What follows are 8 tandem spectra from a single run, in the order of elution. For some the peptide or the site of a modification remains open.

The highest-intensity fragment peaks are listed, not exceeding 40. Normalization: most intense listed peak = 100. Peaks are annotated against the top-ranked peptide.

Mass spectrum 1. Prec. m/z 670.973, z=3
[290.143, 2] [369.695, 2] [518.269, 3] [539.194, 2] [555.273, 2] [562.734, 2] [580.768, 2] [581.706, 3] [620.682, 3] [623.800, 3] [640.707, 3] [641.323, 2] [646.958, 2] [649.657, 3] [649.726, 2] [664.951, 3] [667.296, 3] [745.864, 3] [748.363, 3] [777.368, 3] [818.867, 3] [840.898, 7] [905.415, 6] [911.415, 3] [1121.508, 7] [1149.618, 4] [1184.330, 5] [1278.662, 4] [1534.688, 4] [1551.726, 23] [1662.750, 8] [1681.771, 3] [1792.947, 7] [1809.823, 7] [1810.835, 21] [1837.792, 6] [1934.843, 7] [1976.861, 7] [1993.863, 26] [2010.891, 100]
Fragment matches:
ion	m/z
prec	2010.891
y13	1551.726
y14-H2O	1662.750
y15	1809.823
y14²⁺	840.898
y15²⁺	905.415
y10	1278.662
y9	1149.618
y13-NH3	1534.688
Assignment: SNEEGSEEKGP[Oxidation]EVREYR, 0.30; or other, 0.70

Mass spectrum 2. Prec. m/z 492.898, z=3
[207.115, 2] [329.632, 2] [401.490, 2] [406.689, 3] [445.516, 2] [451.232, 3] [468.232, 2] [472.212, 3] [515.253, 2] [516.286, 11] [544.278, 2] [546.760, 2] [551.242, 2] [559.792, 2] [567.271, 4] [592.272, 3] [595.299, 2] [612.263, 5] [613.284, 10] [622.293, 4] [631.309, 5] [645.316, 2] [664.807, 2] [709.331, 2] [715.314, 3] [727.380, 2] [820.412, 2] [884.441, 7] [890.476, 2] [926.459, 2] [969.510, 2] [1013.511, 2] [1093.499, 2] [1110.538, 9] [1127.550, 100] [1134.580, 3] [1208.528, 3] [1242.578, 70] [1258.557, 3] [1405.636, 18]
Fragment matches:
ion	m/z
y10	1127.550
y11	1242.578
y12	1405.636
y5	516.286
y11-NH3²⁺	613.284
y6	631.309
y8²⁺	451.232
a2	207.115
Assignment: AYDPENRN[Deamidated]GNGLR, 0.95

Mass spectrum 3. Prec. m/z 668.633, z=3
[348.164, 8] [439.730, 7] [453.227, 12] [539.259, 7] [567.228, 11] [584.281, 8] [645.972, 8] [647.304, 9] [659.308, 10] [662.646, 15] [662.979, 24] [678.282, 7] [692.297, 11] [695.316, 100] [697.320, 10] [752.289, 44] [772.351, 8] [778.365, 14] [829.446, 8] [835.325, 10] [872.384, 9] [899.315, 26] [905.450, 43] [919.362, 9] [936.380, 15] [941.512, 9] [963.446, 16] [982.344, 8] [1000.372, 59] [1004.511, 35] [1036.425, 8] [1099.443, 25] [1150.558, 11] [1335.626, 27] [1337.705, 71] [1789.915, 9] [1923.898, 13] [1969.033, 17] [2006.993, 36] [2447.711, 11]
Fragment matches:
ion	m/z
b6	695.316
y8	1000.372
b8	905.450
b9	1004.511
y7	899.315
y9	1099.443
b8²⁺	453.227
b6²⁺	348.164
y8-H2O	982.344
b6-NH3	678.282
Assignment: KAM[Oxidation]GYQPLVTM[Dioxidation]DDAMER, 0.20; or KAM[Oxidation]GYQPLVTMDDAM[Dioxidation]ER, 0.15; or other, 0.65

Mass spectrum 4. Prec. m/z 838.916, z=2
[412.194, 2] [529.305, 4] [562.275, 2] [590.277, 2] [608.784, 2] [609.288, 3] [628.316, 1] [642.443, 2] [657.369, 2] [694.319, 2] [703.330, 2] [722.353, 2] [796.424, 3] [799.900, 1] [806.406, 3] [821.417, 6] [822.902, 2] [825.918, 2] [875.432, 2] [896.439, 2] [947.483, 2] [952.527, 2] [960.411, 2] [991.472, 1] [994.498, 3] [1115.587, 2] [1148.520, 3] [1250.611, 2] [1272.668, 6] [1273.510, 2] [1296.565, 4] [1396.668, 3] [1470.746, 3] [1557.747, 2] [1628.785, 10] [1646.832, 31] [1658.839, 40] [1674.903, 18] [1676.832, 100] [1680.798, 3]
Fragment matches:
ion	m/z
y5	529.305
b8	796.424
b11	1148.520
y9	994.498
y11	1250.611
Assignment: GQAAVQQLQAEGLSPR and an aluminium ion in place of three protons (+23.958 Da), position not fixed by the fragments, 0.35; or other, 0.65

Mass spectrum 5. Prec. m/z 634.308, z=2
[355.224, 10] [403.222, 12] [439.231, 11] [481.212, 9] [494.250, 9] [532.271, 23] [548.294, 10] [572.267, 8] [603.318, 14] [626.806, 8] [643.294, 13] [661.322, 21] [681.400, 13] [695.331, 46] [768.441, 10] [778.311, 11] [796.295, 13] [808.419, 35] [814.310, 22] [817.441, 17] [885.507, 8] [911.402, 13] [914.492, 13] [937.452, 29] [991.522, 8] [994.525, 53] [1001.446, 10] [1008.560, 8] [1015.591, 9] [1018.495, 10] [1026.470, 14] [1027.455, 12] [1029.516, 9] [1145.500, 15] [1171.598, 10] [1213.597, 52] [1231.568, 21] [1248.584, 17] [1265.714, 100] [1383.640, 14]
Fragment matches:
ion	m/z
y4	532.271
y6	814.310
y5	661.322
y8	1026.470
y6-H2O	796.295
y5-H2O	643.294
y3	403.222
Assignment: IQLVEEELDR plus an aluminium ion in place of three protons (+23.958 Da), site not determined, 0.90

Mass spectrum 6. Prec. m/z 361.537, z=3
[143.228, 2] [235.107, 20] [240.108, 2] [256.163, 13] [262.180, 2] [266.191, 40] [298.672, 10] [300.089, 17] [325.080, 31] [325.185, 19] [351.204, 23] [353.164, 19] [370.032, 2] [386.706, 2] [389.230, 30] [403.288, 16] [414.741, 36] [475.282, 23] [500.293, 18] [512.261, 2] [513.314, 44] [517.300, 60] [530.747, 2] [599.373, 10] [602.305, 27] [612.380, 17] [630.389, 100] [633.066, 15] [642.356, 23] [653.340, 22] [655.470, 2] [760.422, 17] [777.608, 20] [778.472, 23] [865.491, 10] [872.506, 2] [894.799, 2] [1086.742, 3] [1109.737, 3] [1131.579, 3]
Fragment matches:
ion	m/z
y5	630.389
y4	517.300
y6²⁺	389.230
y5-H2O	612.380
y6-NH3	760.422
Assignment: FASFIDKVR, 0.30; or other, 0.70

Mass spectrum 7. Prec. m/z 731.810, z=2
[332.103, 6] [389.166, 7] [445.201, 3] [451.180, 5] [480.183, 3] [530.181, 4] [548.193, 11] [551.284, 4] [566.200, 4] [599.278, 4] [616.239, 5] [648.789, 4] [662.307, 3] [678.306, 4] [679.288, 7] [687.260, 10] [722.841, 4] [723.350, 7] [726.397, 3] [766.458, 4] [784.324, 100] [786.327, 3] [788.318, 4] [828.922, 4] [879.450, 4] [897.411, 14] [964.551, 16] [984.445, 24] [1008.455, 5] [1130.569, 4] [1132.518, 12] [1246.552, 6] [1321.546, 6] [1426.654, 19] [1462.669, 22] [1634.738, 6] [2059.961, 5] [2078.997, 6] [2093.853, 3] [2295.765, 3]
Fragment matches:
ion	m/z
y6	784.324
y8	984.445
y7	897.411
b5-H2O	548.193
b6	679.288
y10	1246.552
b3	332.103
y4	616.239
b5	566.200
Assignment: SEDFSLPAYM[Dioxidation]DR, 0.85; or other, 0.15

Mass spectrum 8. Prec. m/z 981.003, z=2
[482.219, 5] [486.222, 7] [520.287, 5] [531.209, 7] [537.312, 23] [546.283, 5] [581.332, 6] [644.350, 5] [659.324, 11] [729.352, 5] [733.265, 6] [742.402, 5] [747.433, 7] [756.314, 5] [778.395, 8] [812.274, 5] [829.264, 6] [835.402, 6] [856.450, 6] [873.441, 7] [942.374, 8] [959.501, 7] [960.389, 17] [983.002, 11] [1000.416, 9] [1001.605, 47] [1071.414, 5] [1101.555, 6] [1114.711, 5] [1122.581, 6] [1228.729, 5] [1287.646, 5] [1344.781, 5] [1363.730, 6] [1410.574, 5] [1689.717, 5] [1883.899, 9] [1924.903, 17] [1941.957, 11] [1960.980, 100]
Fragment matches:
ion	m/z
prec	1960.980
y9	1001.605
b9	960.389
b9-H2O	942.374
b5	531.209
b7	733.265
y11	1228.729
Assignment: EGDQTSN[Deamidated]NIPADIVFVLK, 0.55; or other, 0.45

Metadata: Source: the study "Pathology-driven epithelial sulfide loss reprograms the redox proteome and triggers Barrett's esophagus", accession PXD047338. Sampled organism(s): Homo sapiens. Recorded for this sample: material: esophageal biopsy. The digesting enzyme was trypsin. The peptides were measured on timsTOF Pro 2.